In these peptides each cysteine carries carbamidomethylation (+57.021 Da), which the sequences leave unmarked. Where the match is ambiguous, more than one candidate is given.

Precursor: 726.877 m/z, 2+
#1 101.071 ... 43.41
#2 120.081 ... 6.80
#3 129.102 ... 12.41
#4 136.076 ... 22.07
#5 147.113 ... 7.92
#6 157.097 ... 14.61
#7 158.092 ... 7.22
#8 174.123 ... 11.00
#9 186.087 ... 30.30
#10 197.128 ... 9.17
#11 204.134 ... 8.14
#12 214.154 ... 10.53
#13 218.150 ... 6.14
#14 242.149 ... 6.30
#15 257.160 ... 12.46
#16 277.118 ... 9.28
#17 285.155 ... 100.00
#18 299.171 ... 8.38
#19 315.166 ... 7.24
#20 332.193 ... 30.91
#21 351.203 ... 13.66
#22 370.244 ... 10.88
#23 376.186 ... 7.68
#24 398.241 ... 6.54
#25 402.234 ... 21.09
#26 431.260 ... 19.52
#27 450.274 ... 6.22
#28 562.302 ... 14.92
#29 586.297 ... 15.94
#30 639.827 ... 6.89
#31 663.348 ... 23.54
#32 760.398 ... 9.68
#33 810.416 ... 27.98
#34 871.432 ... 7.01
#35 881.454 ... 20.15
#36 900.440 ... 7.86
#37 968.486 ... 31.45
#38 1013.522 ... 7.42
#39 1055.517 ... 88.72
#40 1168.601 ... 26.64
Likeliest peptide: VGQISSAFTMVNAK
P(correct): 99%
PTMs: none | Bonds covered: 12 of 13 | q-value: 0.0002 | From protein: Peptidyl-prolyl cis-trans isomerase family protein (PBR_2815, D8DZV4) | Order not shown by the fragments: V1-G2
Fragment assignments:
#1 101.071 ... 43.41 = immonium Q
#2 120.081 ... 6.80 = immonium F
#3 129.102 ... 12.41 = a2
#4 136.076 ... 22.07 = n/a
#5 147.113 ... 7.92 = y1
#6 157.097 ... 14.61 = b2
#7 158.092 ... 7.22 = int. GQ-CO
#8 174.123 ... 11.00 = n/a
#9 186.087 ... 30.30 = int. GQ
#10 197.128 ... 9.17 = n/a
#11 204.134 ... 8.14 = n/a
#12 214.154 ... 10.53 = int. QI-CO
#13 218.150 ... 6.14 = y2
#14 242.149 ... 6.30 = int. QI
#15 257.160 ... 12.46 = a3
#16 277.118 ... 9.28 = n/a
#17 285.155 ... 100.00 = b3
#18 299.171 ... 8.38 = int. GQI
#19 315.166 ... 7.24 = y3-NH3
#20 332.193 ... 30.91 = y3
#21 351.203 ... 13.66 = n/a
#22 370.244 ... 10.88 = a4
#23 376.186 ... 7.68 = n/a
#24 398.241 ... 6.54 = b4
#25 402.234 ... 21.09 = n/a
#26 431.260 ... 19.52 = y4
#27 450.274 ... 6.22 = n/a
#28 562.302 ... 14.92 = y5
#29 586.297 ... 15.94 = n/a
#30 639.827 ... 6.89 = y12-H2O++
#31 663.348 ... 23.54 = y6
#32 760.398 ... 9.68 = n/a
#33 810.416 ... 27.98 = y7
#34 871.432 ... 7.01 = n/a
#35 881.454 ... 20.15 = y8
#36 900.440 ... 7.86 = n/a
#37 968.486 ... 31.45 = y9
#38 1013.522 ... 7.42 = n/a
#39 1055.517 ... 88.72 = y10
#40 1168.601 ... 26.64 = y11

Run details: The material is from Segatella baroniae B14. Sample conditions: strain: B14; material: cells; medium: M2-B. Digestion of the proteins employed trypsin. The spectra come from Q Exactive HF, and fragmentation was by HCD.